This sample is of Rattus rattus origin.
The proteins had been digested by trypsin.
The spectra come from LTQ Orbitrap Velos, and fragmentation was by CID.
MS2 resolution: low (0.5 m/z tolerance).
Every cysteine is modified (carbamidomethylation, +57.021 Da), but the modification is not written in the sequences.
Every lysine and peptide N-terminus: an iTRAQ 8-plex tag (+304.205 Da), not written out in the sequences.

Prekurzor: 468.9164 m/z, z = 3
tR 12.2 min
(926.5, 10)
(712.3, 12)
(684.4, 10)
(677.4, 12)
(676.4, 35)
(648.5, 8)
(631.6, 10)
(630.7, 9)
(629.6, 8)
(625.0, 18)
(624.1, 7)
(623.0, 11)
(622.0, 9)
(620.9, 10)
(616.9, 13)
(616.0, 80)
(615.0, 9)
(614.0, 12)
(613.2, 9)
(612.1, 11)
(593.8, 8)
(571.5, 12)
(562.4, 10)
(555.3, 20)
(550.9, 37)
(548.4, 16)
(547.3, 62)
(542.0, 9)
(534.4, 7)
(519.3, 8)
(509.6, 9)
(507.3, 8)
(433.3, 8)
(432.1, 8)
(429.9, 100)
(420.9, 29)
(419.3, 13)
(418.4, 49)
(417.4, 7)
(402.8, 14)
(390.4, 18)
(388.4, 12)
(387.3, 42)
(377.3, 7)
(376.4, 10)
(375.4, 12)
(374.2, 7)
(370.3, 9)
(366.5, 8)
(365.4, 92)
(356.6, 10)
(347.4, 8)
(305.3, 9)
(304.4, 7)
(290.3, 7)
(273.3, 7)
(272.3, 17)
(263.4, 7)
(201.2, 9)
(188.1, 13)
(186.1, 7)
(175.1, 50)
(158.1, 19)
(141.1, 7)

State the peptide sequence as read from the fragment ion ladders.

The neutral mass is 1403.727 Da for the 3+ precursor at m/z 468.9164.

y ladder, read from the C-terminal end, beginning with water plus a proton (19.018):
y1 175.1: +156.1 = R
y2 290.3: +115.2 = D
y3 387.3: +97.0 = P
Subtract the last y ion from the whole peptide (MH+): 1017.4 = a gap, left open

b ions read from the N-terminal end; the starting point is a proton (1.007):
b1 418.4: +417.4 = L/I with the terminal +304.21
b2 547.3: +128.9 = E
b3 676.4: +129.1 = E

b 676.4 plus y 387.3 differs from the neutral mass plus two protons by 342.0 = a gap, perhaps R + W

From these steps alone: LEE<342.0>PDR. Each L may be isoleucine.

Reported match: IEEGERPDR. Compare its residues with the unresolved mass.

The gap of 342.0 is GER, calculated 342.165.
The whole peptide comes to 1403.731 Da, against 1403.727 measured.

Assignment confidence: 99%
Assigned peaks:
- y1, 175.1
- y2, 290.3
- y3, 387.3
- y4^2+, 272.3
- y6^2+, 365.4
- y7^2+, 429.9
- b1, 418.4
- b2, 547.3
- b3, 676.4
- b8^2+, 616.0
- y1-NH3, 158.1
- y4-H2O^2+, 263.4
- y6-NH3, 712.3
- a1, 390.4
- a2, 519.3
- a3, 648.5
- y3 iso1, 388.4
- b1 iso1, 419.3
- b2 iso1, 548.4
- b3 iso1, 677.4